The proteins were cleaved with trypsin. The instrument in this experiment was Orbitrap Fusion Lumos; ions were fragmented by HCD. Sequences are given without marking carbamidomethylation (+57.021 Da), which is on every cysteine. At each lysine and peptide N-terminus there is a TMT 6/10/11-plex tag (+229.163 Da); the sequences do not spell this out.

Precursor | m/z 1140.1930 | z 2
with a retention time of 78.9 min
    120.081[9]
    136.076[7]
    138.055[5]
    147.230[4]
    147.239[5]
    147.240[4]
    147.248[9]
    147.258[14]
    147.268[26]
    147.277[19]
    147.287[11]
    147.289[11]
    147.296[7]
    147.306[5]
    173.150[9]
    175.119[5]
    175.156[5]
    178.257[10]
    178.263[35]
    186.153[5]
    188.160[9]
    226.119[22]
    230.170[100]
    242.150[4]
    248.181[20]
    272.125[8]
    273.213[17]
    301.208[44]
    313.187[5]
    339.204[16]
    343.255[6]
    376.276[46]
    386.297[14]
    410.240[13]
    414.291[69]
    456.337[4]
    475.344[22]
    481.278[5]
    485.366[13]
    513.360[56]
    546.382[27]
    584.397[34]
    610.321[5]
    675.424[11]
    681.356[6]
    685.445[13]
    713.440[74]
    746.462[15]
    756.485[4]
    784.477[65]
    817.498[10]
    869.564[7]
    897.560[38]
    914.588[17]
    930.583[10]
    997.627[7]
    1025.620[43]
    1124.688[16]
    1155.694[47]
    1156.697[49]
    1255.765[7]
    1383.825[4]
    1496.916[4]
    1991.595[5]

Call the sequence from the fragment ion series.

The neutral mass calculated from the precursor m/z 1140.1930 and charge 2+ is 2278.371 Da.

Stepping through the y ions from the C-terminus, beginning from water plus a proton (19.018):
y1 376.276: +357.258 = K(+229.16)
y2 475.344: +99.068 = V
y3 546.382: +71.038 = A
y4 675.424: +129.042 = E
y5 746.462: +71.038 = A
y6 817.498: +71.036 = A
y7 930.583: +113.085 = L/I
y9 1155.694: +225.111 = a gap that could be P + Q
What is left from the last y ion to MH+: 1123.68 = residues left unassigned

With a proton (1.007) as the starting point, the b ladder from the N-terminus reads:
b1 301.208: +300.201 = A with the terminal +229.16
b2 414.291: +113.083 = L/I
b3 513.360: +99.069 = V
b4 584.397: +71.037 = A
b5 713.440: +129.043 = E
b6 784.477: +71.037 = A
b7 897.560: +113.083 = L/I
b8 1025.620: +128.060 = Q
b9 1124.688: +99.068 = V

Result: ALVAEALQV[225.111 Da]LAAEAVK, incomplete where a mass is shown. Each L may be isoleucine.

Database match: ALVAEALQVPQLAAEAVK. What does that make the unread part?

PQ weighs 225.111, for the gap of 225.111.
Calculated mass 2278.367 Da; observed 2278.371 Da.

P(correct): 0.99
Annotation: y1 +K 376.276, y2 +V 475.344, y3 +A 546.382, y4 +E 675.424, y5 +A 746.462, y6 +A 817.498, y7 +L 930.583, y9 +PQ 1155.694, b1 +A 301.208, b2 +L 414.291, b3 +V 513.360, b4 +A 584.397, b5 +E 713.440, b6 +A 784.477, b7 +L 897.560, b8 +Q 1025.620, b9 +V 1124.688, a1 273.213, a2 386.297, a3 485.366, a5 685.445, a6 756.485, a7 869.564, a8 997.627, int. PQ 226.119, int. LQ 242.150, int. AEA 272.125, int. ALQ 313.187, int. PQL 339.204, int. PQLA 410.240, int. PQLAA 481.278, int. PQLAAE 610.321, cleaved tag 230.170, y9 iso1 1156.697